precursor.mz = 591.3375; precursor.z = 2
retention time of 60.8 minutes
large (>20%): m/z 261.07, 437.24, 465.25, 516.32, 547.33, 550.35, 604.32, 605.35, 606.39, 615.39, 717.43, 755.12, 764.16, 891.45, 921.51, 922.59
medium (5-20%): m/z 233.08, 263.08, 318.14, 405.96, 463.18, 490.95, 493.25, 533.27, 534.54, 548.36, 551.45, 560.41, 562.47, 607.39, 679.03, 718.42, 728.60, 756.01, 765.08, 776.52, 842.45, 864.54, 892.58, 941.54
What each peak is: 547.33 -> y5, 604.32 -> y6 +G, 717.43 -> y7 +L, 864.54 -> y8 +F, 921.51 -> y9 +G, 261.07 -> b2 +IF, 318.14 -> b3 +G, 465.25 -> b4 +F, 560.41 -> b5-18, 233.08 -> a2, 437.24 -> a4, 550.35 -> a5, 605.35 -> y6 13C, 718.42 -> y7 13C, 922.59 -> y9 13C
Top hit: IFGFLGSSVVR
Probability: 99%
PTMs: none | Monoisotopic mass: 1180.6604 Da | Precursor mass error: +0.0 ppm | Intensity explained: 50% | Source protein: DNA topoisomerase (TCDM_04626, V5BG04) | Stretches of unproven order: I1-F2, S7-R11

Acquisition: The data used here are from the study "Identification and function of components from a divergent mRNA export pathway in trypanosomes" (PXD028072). The biological source of the sample is Trypanosoma cruzi Dm28c. Affinity-purified proteins were run into 4–12% NuPAGE gel, silver-stained, excised and digested in-gel with trypsin; peptides were analysed by nano LC-MS/MS on C18 with an Orbitrap (data-dependent CID). Enzymatic digestion was performed using trypsin. Mass spectrometer used: LTQ Orbitrap XL ETD. Fragment masses are of low resolution, good to about 0.5 m/z.